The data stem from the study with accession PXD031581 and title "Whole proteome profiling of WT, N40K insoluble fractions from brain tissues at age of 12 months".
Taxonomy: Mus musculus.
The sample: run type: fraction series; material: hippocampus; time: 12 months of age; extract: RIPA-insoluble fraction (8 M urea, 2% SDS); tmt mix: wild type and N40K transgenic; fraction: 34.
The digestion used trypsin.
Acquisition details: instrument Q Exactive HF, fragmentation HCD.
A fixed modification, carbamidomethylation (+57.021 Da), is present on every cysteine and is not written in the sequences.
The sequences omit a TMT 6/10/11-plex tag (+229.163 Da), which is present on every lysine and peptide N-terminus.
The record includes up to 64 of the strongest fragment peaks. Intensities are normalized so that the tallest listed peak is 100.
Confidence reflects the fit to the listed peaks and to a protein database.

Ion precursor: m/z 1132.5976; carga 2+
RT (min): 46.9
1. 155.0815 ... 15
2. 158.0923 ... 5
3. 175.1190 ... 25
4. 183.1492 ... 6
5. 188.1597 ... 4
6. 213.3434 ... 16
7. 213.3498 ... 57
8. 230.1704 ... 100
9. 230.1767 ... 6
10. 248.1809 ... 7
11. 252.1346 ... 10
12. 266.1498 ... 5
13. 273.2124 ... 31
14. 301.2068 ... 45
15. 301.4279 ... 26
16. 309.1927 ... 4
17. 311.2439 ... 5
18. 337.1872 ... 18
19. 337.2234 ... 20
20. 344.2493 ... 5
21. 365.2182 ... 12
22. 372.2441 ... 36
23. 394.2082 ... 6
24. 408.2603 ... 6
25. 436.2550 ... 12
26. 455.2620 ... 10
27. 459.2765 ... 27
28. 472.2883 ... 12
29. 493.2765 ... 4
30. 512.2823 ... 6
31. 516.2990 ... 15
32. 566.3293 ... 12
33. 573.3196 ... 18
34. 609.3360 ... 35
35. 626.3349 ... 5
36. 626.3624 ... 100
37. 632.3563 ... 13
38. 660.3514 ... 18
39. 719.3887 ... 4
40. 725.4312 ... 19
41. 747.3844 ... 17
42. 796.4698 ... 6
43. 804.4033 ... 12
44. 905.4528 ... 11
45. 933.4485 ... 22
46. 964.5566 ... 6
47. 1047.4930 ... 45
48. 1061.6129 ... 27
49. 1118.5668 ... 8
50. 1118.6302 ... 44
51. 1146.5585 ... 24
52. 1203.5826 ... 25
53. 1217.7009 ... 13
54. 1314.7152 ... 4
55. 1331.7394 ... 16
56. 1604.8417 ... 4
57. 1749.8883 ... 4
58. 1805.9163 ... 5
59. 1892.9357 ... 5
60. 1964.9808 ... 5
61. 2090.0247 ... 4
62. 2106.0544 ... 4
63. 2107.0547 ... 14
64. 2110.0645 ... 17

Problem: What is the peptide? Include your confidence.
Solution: AASGGSSGENVGPPAAVPGPLSR
Posterior probability: 0.99
Lower-ranked matches: none found

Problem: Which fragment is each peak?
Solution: 230.1704 tag ion; 626.3624 y(6); 301.2068 b(1); 1047.4930 b(10); 1118.6302 y(12); 372.2441 b(2); 609.3360 y(6)-NH3; 273.2124 a(1); 1061.6129 y(11); 459.2765 b(3); 175.1190 y(1); 1203.5826 b(12); 1146.5585 b(11); 933.4485 b(9); 725.4312 y(7); 337.1872 PPAA internal; 573.3196 b(5); 660.3514 b(6); 747.3844 b(7); 1331.7394 y(14); 155.0815 GP internal; 516.2990 b(4); 632.3563 a(6); 1217.7009 y(13); 804.4033 b(8); 472.2883 y(4); 436.2550 PPAAV internal; 365.2182 PGPL internal; 905.4528 a(9); 455.2620 y(4)-NH3; 252.1346 GPP internal; 1118.5668 a(11); 512.2823 y(5)-NH3; 964.5566 y(10); 796.4698 y(8); 1805.9163 y(20); 344.2493 a(2); 1892.9357 y(21); 266.1498 PPA internal; 158.0923 y(1)-NH3; 719.3887 a(7); 1314.7152 y(14)-NH3; 1604.8417 y(17); 493.2765 PAAVPG internal

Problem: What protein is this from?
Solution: Isoform 2 of Serine/threonine-protein kinase TAO2 (Taok2, Q6ZQ29-2), residues 1016 to 1038 (shared; other genes: 1).

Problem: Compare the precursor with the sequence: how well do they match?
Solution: theoretical_mz=1132.5953; error=+2.1 ppm.

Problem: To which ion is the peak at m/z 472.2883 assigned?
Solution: You are looking at y(4) at m/z 472.2883, which corresponds to the last 4 residues (PLSR), charge 1+.